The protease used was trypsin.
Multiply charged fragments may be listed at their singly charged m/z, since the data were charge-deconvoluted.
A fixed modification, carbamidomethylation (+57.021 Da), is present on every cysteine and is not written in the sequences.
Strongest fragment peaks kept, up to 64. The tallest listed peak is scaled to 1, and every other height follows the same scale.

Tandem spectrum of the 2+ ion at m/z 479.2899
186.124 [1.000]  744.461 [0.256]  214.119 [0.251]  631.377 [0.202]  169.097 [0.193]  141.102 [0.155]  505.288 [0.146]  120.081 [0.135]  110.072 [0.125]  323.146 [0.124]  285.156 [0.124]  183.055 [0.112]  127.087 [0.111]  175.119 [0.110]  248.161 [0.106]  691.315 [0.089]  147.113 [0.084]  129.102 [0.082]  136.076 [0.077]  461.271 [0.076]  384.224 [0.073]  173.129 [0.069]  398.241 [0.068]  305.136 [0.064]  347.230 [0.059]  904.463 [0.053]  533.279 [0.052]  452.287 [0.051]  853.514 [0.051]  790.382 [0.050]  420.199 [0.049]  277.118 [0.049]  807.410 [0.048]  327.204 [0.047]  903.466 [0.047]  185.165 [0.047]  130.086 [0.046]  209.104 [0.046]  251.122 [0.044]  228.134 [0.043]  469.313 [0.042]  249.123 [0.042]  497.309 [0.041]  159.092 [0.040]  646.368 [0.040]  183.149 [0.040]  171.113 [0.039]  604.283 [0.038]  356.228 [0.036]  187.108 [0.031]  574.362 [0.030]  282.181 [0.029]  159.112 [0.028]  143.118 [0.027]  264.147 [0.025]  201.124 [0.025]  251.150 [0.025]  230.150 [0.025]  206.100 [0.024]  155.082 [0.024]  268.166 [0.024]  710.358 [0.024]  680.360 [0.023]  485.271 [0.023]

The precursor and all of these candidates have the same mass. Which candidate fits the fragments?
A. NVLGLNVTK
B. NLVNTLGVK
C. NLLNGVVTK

NVLGLNVTK, choice A. Count the b and y ions that match: 11 for A, 4 for B and 4 for C.

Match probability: 99%
Peak labels:
- y1, 147.113
- y2, 248.161
- y3, 347.230
- y4, 461.271
- y5, 574.362
- y6, 631.377
- y7, 744.461
- b2, 214.119
- b3, 327.204
- b4, 384.224
- b5, 497.309
- y1-18, 129.102
- y1-17, 130.086
- y2-18, 230.150
- a2, 186.124
- a4, 356.228
- a5, 469.313
- int. LG-28, 143.118
- int. LG, 171.113
- int. VT-28, 173.129
- int. VT, 201.124
- int. LN, 228.134
- int. GLN, 285.156
- int. LGLN, 398.241